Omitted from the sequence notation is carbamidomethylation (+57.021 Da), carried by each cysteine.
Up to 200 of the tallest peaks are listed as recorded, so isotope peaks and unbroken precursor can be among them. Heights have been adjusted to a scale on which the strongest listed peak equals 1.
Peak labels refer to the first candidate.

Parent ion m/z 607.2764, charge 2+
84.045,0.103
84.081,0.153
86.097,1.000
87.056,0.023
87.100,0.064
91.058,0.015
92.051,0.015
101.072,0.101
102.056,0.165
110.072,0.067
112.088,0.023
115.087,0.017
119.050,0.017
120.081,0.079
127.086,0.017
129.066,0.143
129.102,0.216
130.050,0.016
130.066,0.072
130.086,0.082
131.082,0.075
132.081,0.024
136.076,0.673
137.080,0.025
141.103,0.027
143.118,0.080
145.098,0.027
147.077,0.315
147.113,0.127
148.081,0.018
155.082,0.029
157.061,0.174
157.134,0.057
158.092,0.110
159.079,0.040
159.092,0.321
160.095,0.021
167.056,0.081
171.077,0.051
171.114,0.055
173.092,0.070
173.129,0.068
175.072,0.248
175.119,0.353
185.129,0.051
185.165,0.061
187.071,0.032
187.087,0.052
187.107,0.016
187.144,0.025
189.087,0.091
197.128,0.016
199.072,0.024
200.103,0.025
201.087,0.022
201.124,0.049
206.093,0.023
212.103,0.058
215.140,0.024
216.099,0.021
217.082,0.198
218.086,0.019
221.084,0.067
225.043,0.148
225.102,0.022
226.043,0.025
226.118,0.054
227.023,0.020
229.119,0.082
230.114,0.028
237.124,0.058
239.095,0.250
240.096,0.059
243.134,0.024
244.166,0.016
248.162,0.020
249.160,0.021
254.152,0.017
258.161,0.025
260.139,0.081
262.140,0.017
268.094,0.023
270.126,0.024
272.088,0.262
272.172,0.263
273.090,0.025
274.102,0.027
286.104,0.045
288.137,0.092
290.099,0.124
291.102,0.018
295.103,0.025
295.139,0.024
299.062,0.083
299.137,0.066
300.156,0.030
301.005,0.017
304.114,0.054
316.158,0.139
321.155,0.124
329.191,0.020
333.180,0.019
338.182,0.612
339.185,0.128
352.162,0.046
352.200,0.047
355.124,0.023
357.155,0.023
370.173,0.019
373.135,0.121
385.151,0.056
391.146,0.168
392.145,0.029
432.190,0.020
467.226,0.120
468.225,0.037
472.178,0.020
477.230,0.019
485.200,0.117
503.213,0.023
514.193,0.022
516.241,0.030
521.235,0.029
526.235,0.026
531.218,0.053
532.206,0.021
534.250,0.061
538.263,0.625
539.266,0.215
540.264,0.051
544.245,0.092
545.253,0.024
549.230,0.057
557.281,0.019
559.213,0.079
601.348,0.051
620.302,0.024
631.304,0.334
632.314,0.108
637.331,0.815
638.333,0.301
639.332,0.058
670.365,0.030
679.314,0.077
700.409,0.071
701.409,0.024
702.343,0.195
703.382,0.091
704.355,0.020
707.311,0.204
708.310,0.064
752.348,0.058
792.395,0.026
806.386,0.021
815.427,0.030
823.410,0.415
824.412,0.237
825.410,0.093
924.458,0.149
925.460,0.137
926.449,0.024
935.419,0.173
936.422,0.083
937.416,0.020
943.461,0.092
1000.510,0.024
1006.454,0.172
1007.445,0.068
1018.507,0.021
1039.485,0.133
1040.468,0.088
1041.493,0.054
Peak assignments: 84.045 imm E-H2O; 102.056 imm E; 112.088 imm R-NH3; 136.076 imm Y; 137.080 imm Y+i; 143.118 internal VA-CO; 147.077 a2; 148.081 a2+i; 157.061 b2-H2O; 158.092 y1-NH3; 159.092 imm W; 160.095 imm W+i; 171.114 internal VA; 173.092 internal AE-CO; 175.072 b2; 175.119 y1; 189.087 internal DT-CO; 199.072 internal DT-H2O; 201.087 internal AE; 217.082 internal DT; 218.086 internal DT+i; 260.139 internal TW-CO; 270.126 internal TW-H2O; 272.088 b3-H2O; 273.090 b3-H2O+i; 286.104 internal SDT-H2O; 288.137 internal TW; 290.099 b3; 291.102 b3+i; 300.156 internal VAE; 304.114 internal SDT; 321.155 y2-NH3; 338.182 y2; 339.185 y2+i; 373.135 b4-H2O; 391.146 b4; 392.145 b4+i; 467.226 y3; 468.225 y3+i; 521.235 y4-NH3; 538.263 y4; 539.266 y4+i; 540.264 y4+2i; 559.213 b5-H2O; 620.302 y5-NH3; 637.331 y5; 638.333 y5+i; 639.332 y5+2i; 806.386 y6-NH3; 823.410 y6; 824.412 y6+i; 825.410 y6+2i; 924.458 y7; 925.460 y7+i; 1039.485 y8
Sequence: SSDTWVAEYR
Reliability: very high
Modifications: none | Precursor mass error: -2.4 ppm | Backbone bonds with an ion: 8 of 9 | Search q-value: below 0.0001 | Measured neutral mass: 1212.538 Da | Order not fixed by the main ion series: none

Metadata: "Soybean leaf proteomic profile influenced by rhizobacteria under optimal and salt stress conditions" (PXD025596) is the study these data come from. The specimen is from Glycine max. Sample details: material: leaf; setting: growth chamber, vermiculite; time: 28 days after planting. enzyme=trypsin. Measurements were performed with Q Exactive HF as the instrument.